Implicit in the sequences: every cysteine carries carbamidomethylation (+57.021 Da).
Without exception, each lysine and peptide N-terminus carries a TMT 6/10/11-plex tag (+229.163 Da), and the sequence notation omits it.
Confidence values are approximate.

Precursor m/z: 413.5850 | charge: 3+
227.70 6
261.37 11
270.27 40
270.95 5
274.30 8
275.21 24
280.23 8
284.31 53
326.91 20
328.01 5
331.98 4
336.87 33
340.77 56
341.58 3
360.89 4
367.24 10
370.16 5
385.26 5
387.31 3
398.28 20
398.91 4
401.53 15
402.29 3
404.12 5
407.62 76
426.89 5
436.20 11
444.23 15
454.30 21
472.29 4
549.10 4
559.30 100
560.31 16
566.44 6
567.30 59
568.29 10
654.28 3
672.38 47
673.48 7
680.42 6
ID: HSLLDGIVR (0.99)
Calculated mass: 1237.7346 Da | Intensity explained: 77% | Bond coverage: 7 of 8 | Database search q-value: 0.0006 | From protein: Adenosylhomocysteinase (PAPYR_7721, A0ABQ8UEP3) | Precursor neutral mass: 1237.733 Da
Fragment matches: b2++ at 227.70, y2 at 274.30, y5++ at 280.23, b3++ at 284.31, y6++ at 336.87, b4++ at 340.77, b1 at 367.24, y3 at 387.31, b5++ at 398.28, prec-H2O+++ at 407.62, b6++ at 426.89, b2-H2O at 436.20, y4 at 444.23, b2 at 454.30, y5 at 559.30, y5 isotope at 560.31, b3 at 567.30, b3 isotope at 568.29, y6 at 672.38, y6 isotope at 673.48, b4 at 680.42

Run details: The biological source of the sample is Paratrimastix pyriformis. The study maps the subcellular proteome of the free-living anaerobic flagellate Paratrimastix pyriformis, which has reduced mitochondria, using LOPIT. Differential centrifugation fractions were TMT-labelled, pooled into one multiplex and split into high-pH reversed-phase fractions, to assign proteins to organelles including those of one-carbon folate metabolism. The proteins had been digested by trypsin. The fragmentation method was CID, and the measurements were made on Orbitrap Fusion. Fragment masses are of low resolution, good to about 0.5 m/z.